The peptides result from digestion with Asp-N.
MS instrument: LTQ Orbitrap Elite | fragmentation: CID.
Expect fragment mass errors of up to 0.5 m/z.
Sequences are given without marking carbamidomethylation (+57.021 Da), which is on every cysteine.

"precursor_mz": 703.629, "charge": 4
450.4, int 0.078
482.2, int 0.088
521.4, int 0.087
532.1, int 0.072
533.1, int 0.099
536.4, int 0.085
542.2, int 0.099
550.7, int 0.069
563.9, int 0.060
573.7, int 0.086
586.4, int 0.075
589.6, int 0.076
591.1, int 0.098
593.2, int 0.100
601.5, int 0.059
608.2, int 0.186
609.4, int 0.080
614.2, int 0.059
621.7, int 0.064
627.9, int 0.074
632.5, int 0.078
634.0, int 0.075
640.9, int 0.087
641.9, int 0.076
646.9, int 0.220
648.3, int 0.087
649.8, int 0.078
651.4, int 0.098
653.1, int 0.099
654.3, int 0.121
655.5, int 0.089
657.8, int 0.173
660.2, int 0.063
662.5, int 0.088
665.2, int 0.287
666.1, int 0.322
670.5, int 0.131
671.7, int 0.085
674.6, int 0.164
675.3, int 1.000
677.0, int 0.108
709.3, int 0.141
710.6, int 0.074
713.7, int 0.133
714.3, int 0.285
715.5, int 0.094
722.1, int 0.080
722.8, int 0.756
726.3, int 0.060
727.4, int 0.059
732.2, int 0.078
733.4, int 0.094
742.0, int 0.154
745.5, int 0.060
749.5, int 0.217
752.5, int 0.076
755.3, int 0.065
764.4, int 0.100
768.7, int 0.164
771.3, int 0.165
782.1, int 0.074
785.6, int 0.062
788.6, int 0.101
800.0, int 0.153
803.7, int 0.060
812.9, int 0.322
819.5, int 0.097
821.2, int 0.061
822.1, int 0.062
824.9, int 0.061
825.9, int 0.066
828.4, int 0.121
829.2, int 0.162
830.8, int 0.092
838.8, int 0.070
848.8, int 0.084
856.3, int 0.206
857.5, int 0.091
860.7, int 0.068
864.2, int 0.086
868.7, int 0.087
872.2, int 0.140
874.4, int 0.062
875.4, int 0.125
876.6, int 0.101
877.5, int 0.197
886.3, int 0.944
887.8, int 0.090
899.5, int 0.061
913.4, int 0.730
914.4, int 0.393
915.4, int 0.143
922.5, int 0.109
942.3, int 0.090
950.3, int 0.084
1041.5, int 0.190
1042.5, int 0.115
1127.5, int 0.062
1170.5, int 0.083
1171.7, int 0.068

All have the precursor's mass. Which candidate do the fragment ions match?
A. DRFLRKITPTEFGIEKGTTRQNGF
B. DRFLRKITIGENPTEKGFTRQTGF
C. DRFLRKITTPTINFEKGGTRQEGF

Choice B (DRFLRKITIGENPTEKGFTRQTGF). The b and y ion matches total 16 for A, 24 for B and 12 for C.

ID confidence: high, 99%
Peak assignments: 521.4 -> y9++, 532.1 -> b4, 608.2 -> y5, 666.1 -> y18+++, 709.3 -> y6, 722.8 -> b12++, 742.0 -> y13++, 812.9 -> b14-H2O++ or b14-NH3++, 856.3 -> y7, 857.5 -> y7 M+1, 886.3 -> b15++, 913.4 -> y8, 914.4 -> y8 M+1, 1041.5 -> y9, 1042.5 -> y9 M+1, 1170.5 -> y10, 1171.7 -> y10 M+1